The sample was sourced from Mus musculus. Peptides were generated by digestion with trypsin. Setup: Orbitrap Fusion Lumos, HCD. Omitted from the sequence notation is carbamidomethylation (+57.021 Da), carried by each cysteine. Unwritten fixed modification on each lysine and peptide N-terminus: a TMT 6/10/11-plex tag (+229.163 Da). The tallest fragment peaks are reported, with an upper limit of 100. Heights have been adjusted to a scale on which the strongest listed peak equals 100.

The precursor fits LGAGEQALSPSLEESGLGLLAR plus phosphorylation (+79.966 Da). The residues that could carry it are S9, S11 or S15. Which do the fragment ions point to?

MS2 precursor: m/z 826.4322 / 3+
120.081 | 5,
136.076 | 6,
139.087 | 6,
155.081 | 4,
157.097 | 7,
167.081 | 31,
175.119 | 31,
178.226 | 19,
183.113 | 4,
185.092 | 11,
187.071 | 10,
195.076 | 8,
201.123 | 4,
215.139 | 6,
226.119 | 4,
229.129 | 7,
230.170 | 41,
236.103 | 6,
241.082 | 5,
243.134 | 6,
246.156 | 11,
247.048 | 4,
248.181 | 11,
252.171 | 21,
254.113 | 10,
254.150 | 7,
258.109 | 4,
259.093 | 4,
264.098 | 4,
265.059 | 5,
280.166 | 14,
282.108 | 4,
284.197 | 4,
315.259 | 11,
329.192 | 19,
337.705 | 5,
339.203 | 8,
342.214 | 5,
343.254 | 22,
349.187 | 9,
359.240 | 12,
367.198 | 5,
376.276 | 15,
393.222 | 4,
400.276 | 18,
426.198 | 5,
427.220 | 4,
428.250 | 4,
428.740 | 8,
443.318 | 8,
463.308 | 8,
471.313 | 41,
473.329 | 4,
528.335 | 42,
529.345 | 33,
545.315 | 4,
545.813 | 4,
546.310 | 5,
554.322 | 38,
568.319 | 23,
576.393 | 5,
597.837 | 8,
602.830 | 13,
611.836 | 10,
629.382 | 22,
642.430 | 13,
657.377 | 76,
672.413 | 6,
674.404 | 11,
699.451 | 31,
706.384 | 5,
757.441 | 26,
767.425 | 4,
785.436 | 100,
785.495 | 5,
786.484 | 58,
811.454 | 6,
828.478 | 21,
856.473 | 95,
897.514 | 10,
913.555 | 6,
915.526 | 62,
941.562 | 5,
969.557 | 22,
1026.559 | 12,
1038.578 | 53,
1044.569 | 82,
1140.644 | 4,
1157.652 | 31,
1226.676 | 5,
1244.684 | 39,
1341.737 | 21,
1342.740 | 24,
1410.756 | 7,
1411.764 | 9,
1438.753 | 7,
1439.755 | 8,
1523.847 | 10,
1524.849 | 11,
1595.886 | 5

The site is S9, and the peptide is written LGAGEQALS[Phospho]PSLEESGLGLLAR. The modification must be on S9, not on S11, to fit y12 at 1244.684 and y13 at 1341.737. y8 at 786.484, y9 at 915.526 and y10 at 1044.569 will fit S9 but will not fit S15.

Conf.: high
Identified fragments: {"internal PS-CO": 157.097, "internal PS-H2O": 167.081, "y1": 175.119, "internal SL-H2O": 183.113, "internal PS": 185.092, "internal GE": 187.071, "internal SL": 201.123, "internal LE-CO": 215.139, "y2-NH3": 229.129, "tag ion": 230.170, "internal EE-H2O": 241.082, "internal LE": 243.134, "y2": 246.156, "internal S[Phospho]P-H2O": 247.048, "internal EQ": 258.109, "internal EE": 259.093, "internal S[Phospho]P": 265.059, "internal LGL": 284.197, "a1": 315.259, "y3-NH3": 342.214, "b1": 343.254, "y3": 359.240, "b2": 400.276, "internal PSLE": 427.220, "a3": 443.318, "b3": 471.313, "b4": 528.335, "y5": 529.345, "a5": 629.382, "y6": 642.430, "b5": 657.377, "y7": 699.451, "a6": 757.441, "b6-H2O": 767.425, "b6": 785.436, "y8": 786.484, "a7": 828.478, "b7": 856.473, "y9-H2O": 897.514, "y9": 915.526, "a8": 941.562, "b8": 969.557, "y10-H2O": 1026.559, "b9-H3PO4": 1038.578, "y10": 1044.569, "y11": 1157.652, "y12-H2O": 1226.676, "y12": 1244.684, "y13": 1341.737, "y13 iso1": 1342.740, "y14-H3PO4": 1410.756, "y14-H3PO4 iso1": 1411.764, "y15-H3PO4": 1523.847, "y15-H3PO4 iso1": 1524.849}